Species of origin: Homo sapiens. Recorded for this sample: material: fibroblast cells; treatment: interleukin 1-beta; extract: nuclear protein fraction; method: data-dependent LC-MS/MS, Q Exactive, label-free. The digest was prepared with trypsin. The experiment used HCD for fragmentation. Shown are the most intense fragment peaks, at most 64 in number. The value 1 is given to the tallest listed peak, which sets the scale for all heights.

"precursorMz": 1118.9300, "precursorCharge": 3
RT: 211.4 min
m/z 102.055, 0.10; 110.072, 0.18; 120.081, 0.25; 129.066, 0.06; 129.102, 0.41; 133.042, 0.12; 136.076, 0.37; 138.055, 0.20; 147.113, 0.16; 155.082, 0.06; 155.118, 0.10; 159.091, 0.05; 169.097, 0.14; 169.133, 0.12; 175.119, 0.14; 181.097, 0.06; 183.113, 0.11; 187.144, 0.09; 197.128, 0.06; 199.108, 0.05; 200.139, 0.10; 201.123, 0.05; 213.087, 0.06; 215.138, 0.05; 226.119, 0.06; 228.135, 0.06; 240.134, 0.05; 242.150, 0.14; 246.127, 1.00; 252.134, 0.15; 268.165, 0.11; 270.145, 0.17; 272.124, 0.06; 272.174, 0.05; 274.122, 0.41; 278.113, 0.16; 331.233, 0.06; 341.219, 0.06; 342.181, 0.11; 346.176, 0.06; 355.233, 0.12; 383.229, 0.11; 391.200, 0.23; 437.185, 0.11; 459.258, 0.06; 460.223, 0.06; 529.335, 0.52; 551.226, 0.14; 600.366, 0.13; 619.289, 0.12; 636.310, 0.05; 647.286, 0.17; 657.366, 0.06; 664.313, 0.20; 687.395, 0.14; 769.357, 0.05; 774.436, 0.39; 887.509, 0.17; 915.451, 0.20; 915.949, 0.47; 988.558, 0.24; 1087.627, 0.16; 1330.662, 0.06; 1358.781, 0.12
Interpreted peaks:
147.113: y1 +K
331.233: y3 +AI
529.335: y5 +PT
600.366: y6 +A
687.395: y7 +S
774.436: y8 +S
887.509: y9 +L
988.558: y10 +T
1087.627: y11 +V
1358.781: y14 +GTL
274.122: b2 +C[Carbamidomethyl]I
437.185: b3 +Y
551.226: b4 +N
664.313: b5 +L
129.102: y1-H2O
647.286: b5-NH3
133.042: a1
246.127: a2
636.310: a5
129.066: int AG
169.097: int PA
181.097: int PT-H2O
183.113: int VT-H2O
187.144: int TL-CO
197.128: int TL-H2O
199.108: int PT
200.139: int NL-CO
201.123: int VT
215.138: int TL
228.135: int NL
242.150: int LQ
252.134: int APT-H2O
268.165: int PAV
270.145: int APT
272.124: int SSP
278.113: int YN
341.219: int NLL
355.233: int LLQ
383.229: int PTAI
102.055: imm E
136.076: imm Y
Interpretation: C[Carbamidomethyl]IYNLLQSSSPAVKYEAAGTLVTLSSAPTAIK selected as M+1
Estimated confidence: very likely, 90%
Next best: none in contention
PTMs: carbamidomethylation on C1
Calculated mass: 3352.7588 Da
Explained intensity: 72%
Bonds covered: 14 of 31
From protein: Coatomer subunit beta (COPB1, P53618)
Protein positions: 248-279
Organism: Homo sapiens
Measured neutral mass: 3353.768 Da (M+1 peak)